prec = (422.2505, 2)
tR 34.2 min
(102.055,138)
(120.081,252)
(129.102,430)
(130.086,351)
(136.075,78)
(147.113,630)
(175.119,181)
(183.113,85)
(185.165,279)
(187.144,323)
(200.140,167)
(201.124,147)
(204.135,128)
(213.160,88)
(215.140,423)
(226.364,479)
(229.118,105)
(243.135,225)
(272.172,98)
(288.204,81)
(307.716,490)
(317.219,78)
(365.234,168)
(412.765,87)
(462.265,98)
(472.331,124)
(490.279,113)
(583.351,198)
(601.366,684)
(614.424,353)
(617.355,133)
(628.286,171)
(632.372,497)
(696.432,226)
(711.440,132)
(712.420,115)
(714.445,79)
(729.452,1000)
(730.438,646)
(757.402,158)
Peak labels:
| m/z | ion |
|---|---|
| 175.119 | y1 +R |
| 288.204 | y2 +L |
| 472.331 | y4 +AL |
| 601.366 | y5 +E |
| 243.135 | b2 +LE |
| 583.351 | y5-H2O |
| 215.140 | a2 |
| 102.055 | imm. E |
Proposed peptides:
1) LEEALLR [35%]
2) EIELALR [25%]

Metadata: The sample was sourced from Homo sapiens. Protein digestion was performed with trypsin. Instrument and fragmentation method: Orbitrap Exploris 480, HCD.